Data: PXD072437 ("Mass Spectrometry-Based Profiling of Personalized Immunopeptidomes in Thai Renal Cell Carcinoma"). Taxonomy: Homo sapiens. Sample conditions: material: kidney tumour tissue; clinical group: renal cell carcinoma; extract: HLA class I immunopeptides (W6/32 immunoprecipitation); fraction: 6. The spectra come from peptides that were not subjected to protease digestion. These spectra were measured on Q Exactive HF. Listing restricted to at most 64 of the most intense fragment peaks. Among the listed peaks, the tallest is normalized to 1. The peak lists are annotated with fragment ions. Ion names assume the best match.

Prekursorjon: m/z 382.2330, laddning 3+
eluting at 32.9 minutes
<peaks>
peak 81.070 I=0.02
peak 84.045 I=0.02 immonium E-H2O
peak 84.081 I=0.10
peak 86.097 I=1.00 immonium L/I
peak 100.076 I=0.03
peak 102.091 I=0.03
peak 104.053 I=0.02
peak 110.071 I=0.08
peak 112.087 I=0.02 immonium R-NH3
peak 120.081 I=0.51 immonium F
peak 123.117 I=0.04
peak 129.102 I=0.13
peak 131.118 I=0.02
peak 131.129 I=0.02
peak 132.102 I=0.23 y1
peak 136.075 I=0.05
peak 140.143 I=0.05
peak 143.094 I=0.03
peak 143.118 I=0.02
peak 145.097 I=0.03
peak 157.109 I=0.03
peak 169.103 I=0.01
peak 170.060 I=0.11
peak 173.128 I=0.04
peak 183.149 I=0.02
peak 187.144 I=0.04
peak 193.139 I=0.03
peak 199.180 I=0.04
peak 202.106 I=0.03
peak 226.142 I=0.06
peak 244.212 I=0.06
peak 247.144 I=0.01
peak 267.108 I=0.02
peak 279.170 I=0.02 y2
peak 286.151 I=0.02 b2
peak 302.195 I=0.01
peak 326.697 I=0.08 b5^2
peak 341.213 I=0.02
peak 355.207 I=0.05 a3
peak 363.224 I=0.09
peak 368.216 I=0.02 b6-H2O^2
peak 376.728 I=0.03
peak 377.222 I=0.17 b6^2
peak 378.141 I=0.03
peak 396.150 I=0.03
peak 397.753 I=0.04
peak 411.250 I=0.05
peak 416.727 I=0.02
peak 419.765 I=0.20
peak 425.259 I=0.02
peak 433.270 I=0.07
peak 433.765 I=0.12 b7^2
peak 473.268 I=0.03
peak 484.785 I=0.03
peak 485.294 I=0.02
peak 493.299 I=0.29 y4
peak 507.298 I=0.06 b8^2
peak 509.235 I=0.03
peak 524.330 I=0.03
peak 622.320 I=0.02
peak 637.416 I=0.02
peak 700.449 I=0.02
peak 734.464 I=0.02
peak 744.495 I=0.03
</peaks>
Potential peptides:
1. REPLRTIFL, probability 98%
Modified residues: none; Formula: C53H89N15O13; Intensity explained: 56%; Cleavages seen: 5 of 8; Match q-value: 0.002; Protein match: Pleckstrin homology domain-containing family A member 2 (PLEKHA2, Q9HB19); Protein positions: 236-244; Protein's organism: Homo sapiens; Measured neutral mass: 1143.677 Da